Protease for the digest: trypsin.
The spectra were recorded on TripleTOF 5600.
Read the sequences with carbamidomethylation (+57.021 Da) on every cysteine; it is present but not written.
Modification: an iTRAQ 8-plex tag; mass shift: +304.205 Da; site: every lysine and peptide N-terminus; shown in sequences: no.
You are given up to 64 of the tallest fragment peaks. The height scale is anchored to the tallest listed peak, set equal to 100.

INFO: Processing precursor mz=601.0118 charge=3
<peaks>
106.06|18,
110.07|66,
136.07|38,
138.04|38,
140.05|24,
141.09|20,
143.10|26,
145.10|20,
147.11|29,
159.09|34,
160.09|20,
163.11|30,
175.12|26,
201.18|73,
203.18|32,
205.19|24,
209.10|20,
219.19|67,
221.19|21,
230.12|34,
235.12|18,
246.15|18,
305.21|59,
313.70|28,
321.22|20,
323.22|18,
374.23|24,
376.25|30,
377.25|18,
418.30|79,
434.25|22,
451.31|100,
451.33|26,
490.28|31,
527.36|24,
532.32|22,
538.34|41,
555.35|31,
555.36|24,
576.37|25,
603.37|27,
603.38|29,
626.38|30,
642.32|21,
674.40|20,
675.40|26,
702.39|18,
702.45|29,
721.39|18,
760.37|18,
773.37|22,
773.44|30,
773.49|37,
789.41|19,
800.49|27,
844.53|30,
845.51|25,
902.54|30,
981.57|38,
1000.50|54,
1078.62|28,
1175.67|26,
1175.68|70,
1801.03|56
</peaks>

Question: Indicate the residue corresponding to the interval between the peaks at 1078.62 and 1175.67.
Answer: With a residue mass of 97.05, proline (P) matches the gap of 97.05.

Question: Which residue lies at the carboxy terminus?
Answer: The residue is arginine (R).

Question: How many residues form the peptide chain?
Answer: The peptide is 13 residues long.

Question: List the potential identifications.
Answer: IHAPPHAVWSILR
Assignment confidence: 99%

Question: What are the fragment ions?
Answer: 418.30 b1, 110.07 imm. H, 305.21 intact tag, 981.57 y8, 159.09 imm. W, 626.38 b3, 313.70 b3^2, 1078.62 y9, 175.12 y1, 1175.67 y10, 555.36 b2, 527.36 a2, 674.40 y5

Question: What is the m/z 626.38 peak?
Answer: m/z 626.38 is b3: the first 3 residues (IHA), charge 1+.

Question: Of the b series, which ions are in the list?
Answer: b1, b2 and b3.

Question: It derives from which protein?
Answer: Abscisic acid receptor (Ahy_B01g051485, A0A445ALZ2), residues 80 to 92.

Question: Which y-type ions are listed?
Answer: y1, y5, y8, y9 and y10.